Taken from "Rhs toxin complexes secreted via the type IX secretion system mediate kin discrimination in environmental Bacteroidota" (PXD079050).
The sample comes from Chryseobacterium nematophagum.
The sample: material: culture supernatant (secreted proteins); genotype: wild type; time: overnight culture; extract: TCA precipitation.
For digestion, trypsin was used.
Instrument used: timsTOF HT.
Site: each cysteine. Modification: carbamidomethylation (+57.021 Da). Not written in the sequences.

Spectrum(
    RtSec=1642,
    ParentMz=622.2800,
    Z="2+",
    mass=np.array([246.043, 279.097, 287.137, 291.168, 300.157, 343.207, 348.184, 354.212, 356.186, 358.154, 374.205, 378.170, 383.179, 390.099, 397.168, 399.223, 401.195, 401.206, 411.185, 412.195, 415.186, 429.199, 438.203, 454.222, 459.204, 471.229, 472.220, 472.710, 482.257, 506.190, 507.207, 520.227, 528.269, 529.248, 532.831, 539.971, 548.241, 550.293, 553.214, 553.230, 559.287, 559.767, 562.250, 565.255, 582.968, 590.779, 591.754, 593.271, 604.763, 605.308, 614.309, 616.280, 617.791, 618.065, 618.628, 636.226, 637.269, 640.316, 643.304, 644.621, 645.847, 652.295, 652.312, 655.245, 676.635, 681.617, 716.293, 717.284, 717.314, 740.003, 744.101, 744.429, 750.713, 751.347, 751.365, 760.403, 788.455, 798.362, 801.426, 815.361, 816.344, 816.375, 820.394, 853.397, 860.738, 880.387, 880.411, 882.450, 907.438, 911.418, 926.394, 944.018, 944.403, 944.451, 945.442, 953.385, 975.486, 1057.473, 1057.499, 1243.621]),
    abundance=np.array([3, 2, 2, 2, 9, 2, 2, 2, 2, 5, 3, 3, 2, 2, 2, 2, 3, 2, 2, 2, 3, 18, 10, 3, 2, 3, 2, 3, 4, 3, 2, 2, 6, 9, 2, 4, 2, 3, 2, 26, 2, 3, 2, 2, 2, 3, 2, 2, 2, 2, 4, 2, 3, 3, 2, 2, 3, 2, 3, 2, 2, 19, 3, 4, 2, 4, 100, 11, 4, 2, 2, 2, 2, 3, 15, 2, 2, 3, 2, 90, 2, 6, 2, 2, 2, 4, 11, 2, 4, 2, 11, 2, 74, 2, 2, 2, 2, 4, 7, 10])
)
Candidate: ADIEVYDM[Oxidation]SGK (almost certain)
Formula: C52H82N12O21S
Precursor error: +1.3 ppm
Share of listed intensity explained: 67%
Observed mass: 1242.545 Da
Stretches of unproven order: A1-D2, S9-K11
Labelled peaks: 716.293 [y(6)]; 815.361 [y(7)]; 944.403 [y(8)]; 553.230 [y(5)]; 652.295 [y(6)-64]; 429.199 [b(4)]; 751.365 [y(7)-64]; 926.394 [y(8)-18]; 880.411 [y(8)-64]; 438.203 [y(4)]; 300.157 [b(3)]; 529.248 [y(9)(2+)]; 1057.499 [y(9)]; 528.269 [b(5)]; 472.710 [y(8)(2+)]; 378.170 [int(VYD)]; 374.205 [y(4)-64]; 953.385 [b(8)]; 279.097 [int(YD)]; 507.207 [int(EVYD)]; 291.168 [y(3)]; 401.206 [a(4)]; 411.185 [b(4)-18]